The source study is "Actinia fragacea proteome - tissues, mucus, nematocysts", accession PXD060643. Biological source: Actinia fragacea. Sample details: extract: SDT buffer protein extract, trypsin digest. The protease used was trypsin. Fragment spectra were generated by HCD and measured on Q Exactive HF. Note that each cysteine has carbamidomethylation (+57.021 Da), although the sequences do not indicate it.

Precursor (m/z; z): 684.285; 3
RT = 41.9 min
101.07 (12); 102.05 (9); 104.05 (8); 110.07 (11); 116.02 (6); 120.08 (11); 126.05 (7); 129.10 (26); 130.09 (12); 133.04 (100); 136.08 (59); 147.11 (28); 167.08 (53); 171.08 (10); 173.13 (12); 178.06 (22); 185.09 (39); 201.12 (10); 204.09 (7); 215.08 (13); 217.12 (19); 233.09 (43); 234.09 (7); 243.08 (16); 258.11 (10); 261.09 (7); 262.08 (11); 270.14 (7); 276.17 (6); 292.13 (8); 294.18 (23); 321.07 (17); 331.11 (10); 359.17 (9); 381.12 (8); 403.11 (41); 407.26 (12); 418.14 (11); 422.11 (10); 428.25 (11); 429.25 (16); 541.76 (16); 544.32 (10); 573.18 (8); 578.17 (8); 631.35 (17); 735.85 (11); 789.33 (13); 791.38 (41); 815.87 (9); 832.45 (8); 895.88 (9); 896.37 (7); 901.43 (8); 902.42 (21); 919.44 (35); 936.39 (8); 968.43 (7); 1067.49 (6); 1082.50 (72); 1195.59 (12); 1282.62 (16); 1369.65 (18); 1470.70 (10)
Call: EMCCTSSIYQCSHLFK (99%)
Modified residues: only the fixed ones | Chemical formula: C85H131N23O28S4 | Backbone bonds with an ion: 14 of 15 | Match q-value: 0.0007 | From protein: Aspartyl aminopeptidase (LOC116295452, A0A6P8HRV8) | Protein positions: 448-463
Interpreted peaks: 101.07 = Imm-Q, 102.05 = a1, 104.05 = Imm-M, 110.07 = Imm-H, 120.08 = Imm-F, 129.10 = y1-H2O, 130.09 = y1-NH3, 133.04 = Imm-C(cam), 136.08 = Imm-Y, 147.11 = y1, 173.13 = int(SI-CO), 201.12 = int(SI), 233.09 = a2, 234.09 = int(CT-CO), 243.08 = b2-H2O, 261.09 = b2, 262.08 = int(CT), 292.13 = int(YQ), 294.18 = y2, 321.07 = int(CC), 403.11 = b3-H2O, 407.26 = y3, 422.11 = int(CCT), 541.76 = y8^2, 544.32 = y4, 631.35 = y5, 735.85 = y12^2, 791.38 = y6, 815.87 = y13^2, 895.88 = y14^2, 901.43 = y7-H2O, 902.42 = y7-NH3, 919.44 = y7, 1082.50 = y8, 1195.59 = y9, 1282.62 = y10, 1369.65 = y11, 1470.70 = y12